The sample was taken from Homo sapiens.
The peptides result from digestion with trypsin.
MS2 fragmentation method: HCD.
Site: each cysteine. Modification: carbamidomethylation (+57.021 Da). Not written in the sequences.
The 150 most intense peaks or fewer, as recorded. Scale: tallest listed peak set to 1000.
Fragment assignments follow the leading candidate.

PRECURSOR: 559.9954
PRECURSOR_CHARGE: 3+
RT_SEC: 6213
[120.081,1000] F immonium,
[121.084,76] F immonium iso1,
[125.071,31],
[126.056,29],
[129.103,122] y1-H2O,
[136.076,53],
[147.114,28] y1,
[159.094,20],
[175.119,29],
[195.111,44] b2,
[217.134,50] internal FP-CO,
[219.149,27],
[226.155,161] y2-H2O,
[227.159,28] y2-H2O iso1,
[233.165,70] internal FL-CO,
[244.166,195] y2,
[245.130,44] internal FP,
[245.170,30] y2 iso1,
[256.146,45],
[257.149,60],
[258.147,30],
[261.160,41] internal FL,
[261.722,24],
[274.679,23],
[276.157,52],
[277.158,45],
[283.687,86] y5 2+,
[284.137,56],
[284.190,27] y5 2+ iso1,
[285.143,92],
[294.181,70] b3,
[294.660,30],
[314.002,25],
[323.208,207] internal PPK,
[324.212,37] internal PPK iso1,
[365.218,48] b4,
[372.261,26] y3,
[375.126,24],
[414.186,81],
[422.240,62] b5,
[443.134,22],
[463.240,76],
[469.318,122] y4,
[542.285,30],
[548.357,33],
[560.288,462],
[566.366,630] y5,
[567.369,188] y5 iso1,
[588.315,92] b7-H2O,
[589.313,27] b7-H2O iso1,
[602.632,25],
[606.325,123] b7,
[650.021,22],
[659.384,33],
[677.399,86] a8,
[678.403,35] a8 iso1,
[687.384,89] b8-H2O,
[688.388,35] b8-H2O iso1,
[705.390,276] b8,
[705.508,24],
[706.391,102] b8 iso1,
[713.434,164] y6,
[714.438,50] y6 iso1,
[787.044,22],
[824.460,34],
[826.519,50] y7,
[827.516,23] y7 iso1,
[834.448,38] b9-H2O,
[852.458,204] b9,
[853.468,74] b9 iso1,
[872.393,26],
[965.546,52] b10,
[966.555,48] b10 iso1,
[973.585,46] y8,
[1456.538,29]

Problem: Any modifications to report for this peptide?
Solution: Modifications to report: none.

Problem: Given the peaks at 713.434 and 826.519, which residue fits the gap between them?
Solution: Between the peaks lies a gap of 113.085, matching leucine or isoleucine (L/I), for which the residue mass is 113.084.

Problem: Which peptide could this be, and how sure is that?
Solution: {"PPVAGPSVFLFPPKPK": 0.99}

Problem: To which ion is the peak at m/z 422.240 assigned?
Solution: m/z 422.240: b5, the first 5 residues (PPVAG), charge 1+.

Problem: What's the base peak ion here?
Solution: Identity of m/z 120.081: F immonium - the immonium ion of phenylalanine.

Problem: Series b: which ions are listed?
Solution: b2, b3, b4, b5, b7, b8, b9 and b10.

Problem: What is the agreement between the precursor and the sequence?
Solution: The computed m/z is 559.9957; the error is therefore -0.6 ppm.